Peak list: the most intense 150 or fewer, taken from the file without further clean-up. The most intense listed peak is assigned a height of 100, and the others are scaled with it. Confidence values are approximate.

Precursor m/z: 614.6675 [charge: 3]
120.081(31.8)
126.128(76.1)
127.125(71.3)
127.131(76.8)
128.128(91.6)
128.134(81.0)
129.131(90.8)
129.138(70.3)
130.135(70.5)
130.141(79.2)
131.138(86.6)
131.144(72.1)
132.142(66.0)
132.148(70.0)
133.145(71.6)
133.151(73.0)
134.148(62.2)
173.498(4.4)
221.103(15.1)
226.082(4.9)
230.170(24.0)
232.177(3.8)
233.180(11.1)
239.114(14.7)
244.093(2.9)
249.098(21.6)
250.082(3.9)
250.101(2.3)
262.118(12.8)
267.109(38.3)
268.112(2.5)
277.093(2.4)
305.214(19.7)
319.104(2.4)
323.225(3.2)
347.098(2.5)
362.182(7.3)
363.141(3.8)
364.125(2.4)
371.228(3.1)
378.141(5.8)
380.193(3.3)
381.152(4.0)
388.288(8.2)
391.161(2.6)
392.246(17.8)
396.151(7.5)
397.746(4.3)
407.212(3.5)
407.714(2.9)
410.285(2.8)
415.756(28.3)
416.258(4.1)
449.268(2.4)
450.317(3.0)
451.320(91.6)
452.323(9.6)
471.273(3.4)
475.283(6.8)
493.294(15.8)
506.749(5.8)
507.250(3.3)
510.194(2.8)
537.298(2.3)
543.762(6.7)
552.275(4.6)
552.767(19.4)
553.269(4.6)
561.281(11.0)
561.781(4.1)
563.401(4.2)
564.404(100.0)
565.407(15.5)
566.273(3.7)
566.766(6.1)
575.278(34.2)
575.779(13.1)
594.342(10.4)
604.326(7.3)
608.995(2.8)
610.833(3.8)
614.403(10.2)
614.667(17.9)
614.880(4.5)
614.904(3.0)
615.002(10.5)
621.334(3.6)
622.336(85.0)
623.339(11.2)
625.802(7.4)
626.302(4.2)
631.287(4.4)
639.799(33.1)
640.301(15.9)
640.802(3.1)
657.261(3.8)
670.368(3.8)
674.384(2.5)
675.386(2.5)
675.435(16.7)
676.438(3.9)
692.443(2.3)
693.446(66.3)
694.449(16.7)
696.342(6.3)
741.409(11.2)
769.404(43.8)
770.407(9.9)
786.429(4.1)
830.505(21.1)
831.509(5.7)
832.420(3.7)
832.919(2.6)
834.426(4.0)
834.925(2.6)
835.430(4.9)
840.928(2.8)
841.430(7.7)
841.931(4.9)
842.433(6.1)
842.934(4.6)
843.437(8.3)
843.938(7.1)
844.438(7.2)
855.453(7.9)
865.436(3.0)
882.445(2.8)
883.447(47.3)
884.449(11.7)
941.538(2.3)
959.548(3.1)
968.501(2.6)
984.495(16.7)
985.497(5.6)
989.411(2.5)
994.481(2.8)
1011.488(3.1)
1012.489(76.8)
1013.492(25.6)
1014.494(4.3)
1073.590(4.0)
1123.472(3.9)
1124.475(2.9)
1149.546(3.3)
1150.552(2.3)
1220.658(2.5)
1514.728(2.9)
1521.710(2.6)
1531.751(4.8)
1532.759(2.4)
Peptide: (tmtpro)-STEFNEHELK(tmtpro)
Confidence: confident, 99%
Modified residues: a TMTpro tag on the N-terminus and a TMTpro tag on K10; Molecular formula: C69[13C]14H130N16[15N]4O26; Monoisotopic mass: 1840.9816 Da; Precursor error: -0.5 ppm; Intensity explained: 88%; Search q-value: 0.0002; Protein match: Visinin-like protein 1 (Vsnl1, P62762); Organism: Rattus norvegicus
Identified fragments:
m/z 451.320: y1+ +K(tmtpro)
m/z 564.404: y2+ +L
m/z 693.446: y3+ +E
m/z 830.505: y4+ +H
m/z 415.756: y4++
m/z 959.548: y5+ +E
m/z 1073.590: y6+ +N
m/z 537.298: y6++
m/z 1220.658: y7+ +F
m/z 610.833: y7++
m/z 392.246: b1+ +(tmtpro)-S
m/z 493.294: b2+ +T
m/z 622.336: b3+ +E
m/z 769.404: b4+ +F
m/z 883.447: b5+ +N
m/z 1012.489: b6+ +E
m/z 1149.546: b7+ +H
m/z 575.278: b7++
m/z 639.799: b8++ +E
m/z 696.342: b9++ +L
m/z 675.435: y3-H2O+
m/z 941.538: y5-H2O+
m/z 471.273: y5-H2O++
m/z 475.283: b2-H2O+
m/z 604.326: b3-H2O+
m/z 865.436: b5-H2O+
m/z 994.481: b6-H2O+
m/z 566.273: b7-H2O++
m/z 566.766: b7-NH3++
m/z 631.287: b8-NH3++
m/z 594.342: a3+
m/z 741.409: a4+
m/z 855.453: a5+
m/z 984.495: a6+
m/z 608.995: p-NH3+++
m/z 614.667: p+++
m/z 226.082: int(NE-H2O)
m/z 239.114: int(EH-CO)
m/z 244.093: int(NE)
m/z 249.098: int(EH-H2O)
m/z 262.118: int(FN)
m/z 267.109: int(EH)
m/z 362.182: int(HEL-H2O)
m/z 363.141: int(NEH-H2O)
m/z 378.141: int(EHE-H2O)
m/z 380.193: int(HEL)
m/z 381.152: int(NEH)
m/z 391.161: int(EFN)
m/z 396.151: int(EHE)
m/z 510.194: int(NEHE)
m/z 120.081: imm. F
m/z 305.214: cleaved tag
m/z 126.128: tag reporter
m/z 127.125: tag reporter
m/z 127.131: tag reporter
m/z 128.128: tag reporter
m/z 128.134: tag reporter
m/z 129.131: tag reporter
m/z 129.138: tag reporter
m/z 130.135: tag reporter
m/z 130.141: tag reporter
m/z 131.138: tag reporter
m/z 131.144: tag reporter
m/z 132.142: tag reporter
m/z 132.148: tag reporter
m/z 133.145: tag reporter
m/z 133.151: tag reporter
m/z 134.148: tag reporter
m/z 250.101: int(EH-H2O) 13C
m/z 268.112: int(EH) 13C
m/z 416.258: y4++ 13C
m/z 452.323: y1+ 13C
m/z 565.407: y2+ 13C
m/z 575.779: b7++ 13C
m/z 615.002: p+++ 13C
m/z 623.339: b3+ 13C
m/z 640.301: b8++ 13C
m/z 640.802: b8++ 13C2
m/z 676.438: y3-H2O+ 13C
m/z 694.449: y3+ 13C
m/z 770.407: b4+ 13C
m/z 831.509: y4+ 13C
m/z 884.449: b5+ 13C
m/z 985.497: a6+ 13C
m/z 1013.492: b6+ 13C
m/z 1014.494: b6+ 13C2
m/z 1150.552: b7+ 13C

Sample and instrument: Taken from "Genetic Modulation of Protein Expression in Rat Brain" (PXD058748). Sample organism: Rattus norvegicus. Recorded for this sample: material: whole brain. Digestion protease: trypsin. The fragmentation method was HCD, and the measurements were made on Orbitrap Fusion.